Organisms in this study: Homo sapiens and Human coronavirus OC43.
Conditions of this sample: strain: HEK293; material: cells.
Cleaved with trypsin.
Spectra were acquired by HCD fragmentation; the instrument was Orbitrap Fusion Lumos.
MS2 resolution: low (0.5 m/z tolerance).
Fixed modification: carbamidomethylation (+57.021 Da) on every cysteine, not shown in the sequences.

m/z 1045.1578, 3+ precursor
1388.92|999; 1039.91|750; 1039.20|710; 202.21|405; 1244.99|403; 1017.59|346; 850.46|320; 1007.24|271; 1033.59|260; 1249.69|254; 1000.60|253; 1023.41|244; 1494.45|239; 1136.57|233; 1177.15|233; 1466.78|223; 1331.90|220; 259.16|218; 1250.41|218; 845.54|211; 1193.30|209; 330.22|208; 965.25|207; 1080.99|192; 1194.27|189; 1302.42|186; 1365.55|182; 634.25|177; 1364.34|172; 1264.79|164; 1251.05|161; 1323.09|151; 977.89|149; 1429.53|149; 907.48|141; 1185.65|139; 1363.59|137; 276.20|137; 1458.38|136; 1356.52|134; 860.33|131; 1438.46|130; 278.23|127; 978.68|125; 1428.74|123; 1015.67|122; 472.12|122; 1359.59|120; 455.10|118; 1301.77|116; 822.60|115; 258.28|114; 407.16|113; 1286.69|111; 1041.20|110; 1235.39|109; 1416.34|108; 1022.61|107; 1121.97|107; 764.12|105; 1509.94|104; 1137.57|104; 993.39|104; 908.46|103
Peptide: NSGVN[+0.9840]YLILDDDDRERPWEPAAAQMEK - 30% or NSGVNYLILDDDDRERPWEPAAAQMEK at M+1 - 20% or NSGVNYLILDDDDRERPWEPAAAQ[+0.9840]MEK - 5%
Neutral mass: 3132.452 Da
Matched peaks, taking the likeliest candidate:
202.21 → b2
258.28 → y2-H2O
259.16 → b3
276.20 → y2
407.16 → y3
845.54 → y8
907.48 → y15 2+
965.25 → y16 2+
1022.61 → y17 2+
1039.20 → parent-H2O 3+
1080.99 → b18 2+
1193.30 → y20 2+
1249.69 → y21 2+
1264.79 → b22 2+
1364.34 → b24 2+
1388.92 → y23 2+
1438.46 → y24 2+
1466.78 → y25 2+
1494.45 → b26 2+